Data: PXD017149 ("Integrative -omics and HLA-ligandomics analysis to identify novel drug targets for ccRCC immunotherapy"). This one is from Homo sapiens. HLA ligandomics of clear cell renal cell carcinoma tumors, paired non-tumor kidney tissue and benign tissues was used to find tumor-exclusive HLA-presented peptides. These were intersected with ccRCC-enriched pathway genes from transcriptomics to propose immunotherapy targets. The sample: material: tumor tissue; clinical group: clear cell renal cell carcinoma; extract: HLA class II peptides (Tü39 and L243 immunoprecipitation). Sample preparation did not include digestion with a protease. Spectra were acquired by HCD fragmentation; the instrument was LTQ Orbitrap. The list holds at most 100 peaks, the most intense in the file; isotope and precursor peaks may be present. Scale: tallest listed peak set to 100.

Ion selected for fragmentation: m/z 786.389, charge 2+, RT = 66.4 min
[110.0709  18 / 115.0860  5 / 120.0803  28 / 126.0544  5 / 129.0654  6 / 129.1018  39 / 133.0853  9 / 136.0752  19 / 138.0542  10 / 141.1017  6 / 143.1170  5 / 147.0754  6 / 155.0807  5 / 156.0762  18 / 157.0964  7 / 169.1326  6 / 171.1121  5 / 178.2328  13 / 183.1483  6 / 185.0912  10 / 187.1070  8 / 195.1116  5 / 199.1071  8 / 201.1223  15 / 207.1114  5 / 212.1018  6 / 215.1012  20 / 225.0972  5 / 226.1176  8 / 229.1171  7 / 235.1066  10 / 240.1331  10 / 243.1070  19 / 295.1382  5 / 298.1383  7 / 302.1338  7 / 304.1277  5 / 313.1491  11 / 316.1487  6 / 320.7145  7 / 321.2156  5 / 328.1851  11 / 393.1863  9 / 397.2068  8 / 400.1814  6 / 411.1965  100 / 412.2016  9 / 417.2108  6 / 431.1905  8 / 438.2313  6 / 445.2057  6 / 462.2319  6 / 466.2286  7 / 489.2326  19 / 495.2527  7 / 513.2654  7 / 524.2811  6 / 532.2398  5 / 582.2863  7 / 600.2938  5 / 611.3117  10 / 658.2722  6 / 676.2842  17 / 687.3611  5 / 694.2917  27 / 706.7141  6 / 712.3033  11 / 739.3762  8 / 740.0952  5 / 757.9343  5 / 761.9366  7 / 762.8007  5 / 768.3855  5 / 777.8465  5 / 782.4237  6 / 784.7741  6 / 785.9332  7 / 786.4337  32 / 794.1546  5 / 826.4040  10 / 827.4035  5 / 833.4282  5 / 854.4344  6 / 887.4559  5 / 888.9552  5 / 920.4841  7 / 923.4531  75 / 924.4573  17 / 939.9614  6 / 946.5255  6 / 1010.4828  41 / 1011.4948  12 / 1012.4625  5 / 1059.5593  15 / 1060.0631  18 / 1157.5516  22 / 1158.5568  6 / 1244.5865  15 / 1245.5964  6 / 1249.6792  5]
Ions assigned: 156.0762: y1 +H; 243.1070: y2 +S; 411.1965: y4 +PA; 524.2811: y5 +L; 611.3117: y6 +S; 739.3762: y7 +Q; 826.4040: y8 +S; 923.4531: y9 +P; 462.2319: y9^2; 1010.4828: y10 +S; 1157.5516: y11 +F; 1244.5865: y12 +S; 215.1012: b2 +VD; 328.1851: b3 +L; 225.0972: y2-H2O; 393.1863: y4-H2O; 397.2068: b4-H2O; 187.1070: a2; 157.0964: internal SP-CO; 185.0912: internal SP; 201.1223: internal LS; 207.1114: internal SF-CO; 229.1171: internal DL; 235.1066: internal SF; 295.1382: internal PSQ-H2O; 298.1383: internal DLS-H2O; 313.1491: internal PSQ; 316.1487: internal DLS; 400.1814: internal SPSQ; 513.2654: internal PSQSL; 110.0709: Imm-H; 120.0803: Imm-F; 412.2016: y4+i; 827.4035: y8+i; 924.4573: y9+i; 1011.4948: y10+i; 1158.5568: y11+i; 1245.5964: y12+i
ID: VDLSFSPSQSLPASH
Estimated probability: 99%
Elemental formula: C69H106N18O24 | Intensity explained: 53% | Cleavages seen: 12 of 14 | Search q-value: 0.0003 | Source protein: Alpha-2-macroglobulin (A2M, P01023) | Position in protein: 568-582 | Organism: Homo sapiens